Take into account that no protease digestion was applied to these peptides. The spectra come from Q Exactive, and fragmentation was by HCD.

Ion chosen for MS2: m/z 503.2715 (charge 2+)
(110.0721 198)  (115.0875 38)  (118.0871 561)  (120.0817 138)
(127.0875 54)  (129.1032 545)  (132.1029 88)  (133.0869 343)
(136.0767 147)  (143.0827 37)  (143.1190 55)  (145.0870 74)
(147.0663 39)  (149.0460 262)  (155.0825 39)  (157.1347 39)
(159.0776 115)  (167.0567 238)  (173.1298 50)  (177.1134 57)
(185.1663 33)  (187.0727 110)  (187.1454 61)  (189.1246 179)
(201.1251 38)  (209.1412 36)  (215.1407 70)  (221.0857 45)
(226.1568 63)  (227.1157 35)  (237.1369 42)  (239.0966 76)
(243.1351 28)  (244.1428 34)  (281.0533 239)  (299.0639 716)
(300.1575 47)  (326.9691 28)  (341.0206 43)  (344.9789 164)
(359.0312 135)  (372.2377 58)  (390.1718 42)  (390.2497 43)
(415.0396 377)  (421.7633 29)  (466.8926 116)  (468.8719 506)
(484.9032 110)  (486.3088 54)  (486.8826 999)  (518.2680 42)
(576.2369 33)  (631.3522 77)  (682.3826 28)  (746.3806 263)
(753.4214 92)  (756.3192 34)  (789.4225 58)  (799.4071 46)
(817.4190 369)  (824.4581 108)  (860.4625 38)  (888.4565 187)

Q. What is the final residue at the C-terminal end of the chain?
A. V = valine.

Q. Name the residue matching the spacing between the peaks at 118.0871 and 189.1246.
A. For a gap of 71.0375, the match is alanine (A), with residue mass 71.0371.

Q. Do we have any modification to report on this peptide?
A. Yes, record oxidation on M3.

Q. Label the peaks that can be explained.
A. y1 = 118.0871, y2 = 189.1246, b4 = 518.2680, b5 = 631.3522, b6-CH4SO = 682.3826, b6 = 746.3806, b7-CH4SO = 753.4214, a7 = 789.4225, b7-H2O = 799.4071, b7 = 817.4190, b8-CH4SO = 824.4581, a8 = 860.4625, b8 = 888.4565

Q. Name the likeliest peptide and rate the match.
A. KLM(ox)ELDAAV, probability 0.99

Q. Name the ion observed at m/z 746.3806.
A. You are looking at b6 at m/z 746.3806, which corresponds to the first 6 residues (KLMELD), charge 1+.

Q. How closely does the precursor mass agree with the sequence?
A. The error is +7.2 ppm relative to the theoretical m/z of 503.2679.